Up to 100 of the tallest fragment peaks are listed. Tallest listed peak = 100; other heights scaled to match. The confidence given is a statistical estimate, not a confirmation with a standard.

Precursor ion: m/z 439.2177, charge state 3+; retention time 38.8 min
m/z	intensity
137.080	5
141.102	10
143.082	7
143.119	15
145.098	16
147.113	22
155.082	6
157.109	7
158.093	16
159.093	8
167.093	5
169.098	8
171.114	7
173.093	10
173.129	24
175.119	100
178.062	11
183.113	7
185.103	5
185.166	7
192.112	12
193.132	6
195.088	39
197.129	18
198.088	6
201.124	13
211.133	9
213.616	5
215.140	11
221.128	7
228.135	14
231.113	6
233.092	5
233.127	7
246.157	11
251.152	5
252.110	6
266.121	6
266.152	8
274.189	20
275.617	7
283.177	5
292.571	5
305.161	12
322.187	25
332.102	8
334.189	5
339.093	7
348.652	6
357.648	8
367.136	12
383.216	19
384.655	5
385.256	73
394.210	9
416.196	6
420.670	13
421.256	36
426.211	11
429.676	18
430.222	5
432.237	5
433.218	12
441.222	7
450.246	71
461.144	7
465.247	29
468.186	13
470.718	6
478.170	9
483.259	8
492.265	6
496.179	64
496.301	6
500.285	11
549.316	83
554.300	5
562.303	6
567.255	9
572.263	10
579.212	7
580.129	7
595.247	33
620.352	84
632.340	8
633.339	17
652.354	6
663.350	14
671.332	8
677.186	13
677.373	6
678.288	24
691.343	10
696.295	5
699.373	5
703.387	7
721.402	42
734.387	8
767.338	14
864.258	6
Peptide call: GHGDEVTAVQFR 99%
Mods: none
Calculated mass: 1314.6317 Da
Share of listed intensity explained: 54%
Taxon: Chlamydomonas reinhardtii
Stretches of unproven order: G1-H2
Explained peaks:
m/z 175.12: y1
m/z 620.35: y5
m/z 549.32: y4
m/z 450.25: y3
m/z 496.18: b5
m/z 721.40: y6
m/z 195.09: b2
m/z 595.25: b6
m/z 322.19: y2
m/z 173.13: int. VT-CO
m/z 678.29: b7-H2O
m/z 158.09: y1-NH3
m/z 145.10: int. TA-CO
m/z 143.12: int. AV-CO
m/z 228.14: int. VQ
m/z 767.34: b8
m/z 468.19: a5
m/z 201.12: int. VT
m/z 305.16: y2-NH3
m/z 433.22: precursor-H2O(3+)
m/z 367.14: b4
m/z 173.09: int. TA
m/z 567.26: a6
m/z 478.17: b5-H2O
m/z 703.39: y6-H2O
m/z 157.11: y1-H2O
m/z 171.11: int. AV
m/z 183.11: int. VT-H2O
m/z 348.65: b7(2+)
m/z 252.11: b3
m/z 155.08: int. TA-H2O
m/z 696.30: b7
m/z 432.24: y3-H2O
m/z 167.09: a2

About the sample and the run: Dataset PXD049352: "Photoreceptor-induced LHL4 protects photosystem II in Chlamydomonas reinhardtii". The sample material stems from Chlamydomonas reinhardtii. Enzyme: trypsin. Instrument used: Orbitrap Exploris 480.